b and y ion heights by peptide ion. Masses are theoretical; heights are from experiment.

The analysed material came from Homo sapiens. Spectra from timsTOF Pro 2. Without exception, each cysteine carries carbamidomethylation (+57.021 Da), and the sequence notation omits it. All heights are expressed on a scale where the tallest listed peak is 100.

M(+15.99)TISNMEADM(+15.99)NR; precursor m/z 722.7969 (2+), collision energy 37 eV
362.17:51 <b3>
449.21:72 <b4>
563.25:75 <b5>
622.26:84 <y5>
694.29:86 <b6>
751.30:64 <y6>
882.34:26 <y7>
996.39:11 <y8>
1083.42:81 <y9>
1156.43:60 <b10>
1196.50:100 <y10>

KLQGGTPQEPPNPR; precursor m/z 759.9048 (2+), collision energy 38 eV
427.27:14 <b4>
580.32:55 <y5>
585.34:100 <b6>
709.36:54 <y6>
837.42:5 <y7>
934.47:54 <y8>
939.49:29 <b9>
1035.52:28 <y9>
1092.54:25 <y10>
1149.56:31 <y11>
1247.64:6 <b12>
1277.62:6 <y12>

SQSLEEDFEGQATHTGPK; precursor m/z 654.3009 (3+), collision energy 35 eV
216.10:13 <b2>
244.17:14 <y2>
301.19:10 <y3>
303.13:16 <b3>
402.23:41 <y4>
416.21:16 <b4>
448.73:20 <y9(2+)>
513.25:21 <y10(2+)>
539.29:25 <y5>
545.26:13 <b5>
586.79:21 <y11(2+)>
640.34:52 <y6>
644.30:25 <y12(2+)>
674.30:8 <b6>
708.82:33 <y13(2+)>
711.38:65 <y7>
773.34:48 <y14(2+)>
780.33:17 <b14(2+)>
789.33:18 <b7>
829.89:32 <y15(2+)>
839.44:30 <y8>
873.40:73 <y16(2+)>
896.46:100 <y9>
936.39:5 <b8>
1025.50:26 <y10>
1172.57:13 <y11>
1250.52:10 <b11>
1287.60:21 <y12>
1416.64:10 <y13>
1545.68:13 <y14>

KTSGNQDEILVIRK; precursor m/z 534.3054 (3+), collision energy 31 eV
416.30:30 <y3>
487.23:23 <b9(2+)>
515.37:74 <y4>
628.45:100 <y5>
686.38:26 <y12(2+)>
731.33:56 <b7>
736.91:25 <y13(2+)>
741.53:41 <y6>
860.37:32 <b8>
870.58:33 <y7>
973.46:19 <b9>
985.60:26 <y8>
1113.66:23 <y9>

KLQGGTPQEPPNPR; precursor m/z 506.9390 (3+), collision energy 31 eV
370.24:38 <b3>
427.27:54 <b4>
483.27:53 <y4>
580.32:100 <y5>
585.34:76 <b6>
682.39:36 <b7>
709.36:17 <y6>
810.45:30 <b8>
837.42:27 <y7>
939.49:58 <b9>

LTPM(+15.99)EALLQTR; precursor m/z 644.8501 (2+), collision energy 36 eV
517.31:66 <y4>
588.27:100 <b5>
630.39:57 <y5>
701.43:89 <y6>
830.47:86 <y7>
1074.56:95 <y9>

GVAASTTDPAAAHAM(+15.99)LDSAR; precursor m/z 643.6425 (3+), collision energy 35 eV
299.17:34 <b4>
333.19:43 <y3>
386.20:39 <b5>
448.22:29 <y4>
494.24:42 <y9(2+)>
529.76:74 <y10(2+)>
561.30:7 <y5>
565.27:33 <y11(2+)>
588.30:36 <b7>
611.30:51 <b14(2+)>
613.80:45 <y12(2+)>
671.31:45 <y13(2+)>
708.33:23 <y6>
721.84:51 <y14(2+)>
741.36:58 <b16(2+)>
772.36:50 <y15(2+)>
779.37:45 <y7>
815.88:100 <y16(2+)>
842.39:5 <b18(2+)>
851.40:29 <y17(2+)>
877.90:42 <b19(2+)>
886.92:30 <y18(2+)>
916.43:49 <y8>
987.47:47 <y9>
1058.50:30 <y10>
1129.54:33 <y11>
1226.59:44 <y12>
1341.62:40 <y13>